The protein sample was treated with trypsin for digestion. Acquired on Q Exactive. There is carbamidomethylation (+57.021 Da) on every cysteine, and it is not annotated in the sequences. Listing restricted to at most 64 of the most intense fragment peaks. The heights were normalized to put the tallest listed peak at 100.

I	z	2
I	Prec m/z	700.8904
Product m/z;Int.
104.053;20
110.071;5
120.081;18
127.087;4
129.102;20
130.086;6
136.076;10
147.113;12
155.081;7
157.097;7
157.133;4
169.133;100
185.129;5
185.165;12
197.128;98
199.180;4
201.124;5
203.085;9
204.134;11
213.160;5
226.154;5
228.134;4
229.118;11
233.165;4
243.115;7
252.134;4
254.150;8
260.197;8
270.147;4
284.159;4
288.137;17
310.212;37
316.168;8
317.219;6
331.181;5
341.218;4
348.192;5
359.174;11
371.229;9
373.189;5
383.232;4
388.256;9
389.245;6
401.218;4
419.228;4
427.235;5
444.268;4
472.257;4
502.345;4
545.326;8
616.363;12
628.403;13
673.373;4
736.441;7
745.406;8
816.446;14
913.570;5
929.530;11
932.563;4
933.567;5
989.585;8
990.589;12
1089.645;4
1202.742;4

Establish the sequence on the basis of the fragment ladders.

Precursor m/z 700.8904, charge 2+, neutral mass 1399.766 Da.

y series from the C-terminal end, starting value H2O + H+ (19.018):
y1 147.113: +128.095 = K
y2 260.197: +113.084 = L/I
y3 389.245: +129.048 = E
y5 545.326: +156.081 = a gap that may be G + V (this step gives no order)
y6 616.363: +71.037 = A
y7 745.406: +129.043 = E
y8 816.446: +71.040 = A
y9 929.530: +113.084 = L/I
From the final y ion to the whole peptide (MH+): 471.24 = an unread stretch

b ladder, starting at 1.007 for a proton, read from the N-terminus:
b? 157.097: +156.090 = a gap that may be R, or G + V (this step gives no order)
b? 288.137: +131.040 = M
b? 359.174: +71.037 = A
b? 472.257: +113.083 = L/I

These singly charged ions give only part of the sequence: {156.090}MALLAEA{156.081}ELK. Any L could be I.

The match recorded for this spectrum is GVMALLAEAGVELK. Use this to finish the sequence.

The gap of 156.090 is GV, calculated 156.090.
The gap of 156.081 is GV, calculated 156.090.
The peptide's calculated mass is 1399.774 Da.

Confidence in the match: confident, 99%
Assignments:
- y1 +K, 147.113
- y2 +L, 260.197
- y3 +E, 389.245
- y5 +GV, 545.326
- y6 +A, 616.363
- y7 +E, 745.406
- y8 +A, 816.446
- y9 +L, 929.530
- b2 +GV, 157.097
- b3 +M, 288.137
- b4 +A, 359.174
- b5 +L, 472.257
- y1-NH3, 130.086
- y3-H2O, 371.229
- a2, 129.102
- a4, 331.181
- int. AGV, 228.134
- int. MAL, 316.168
- imm(M), 104.053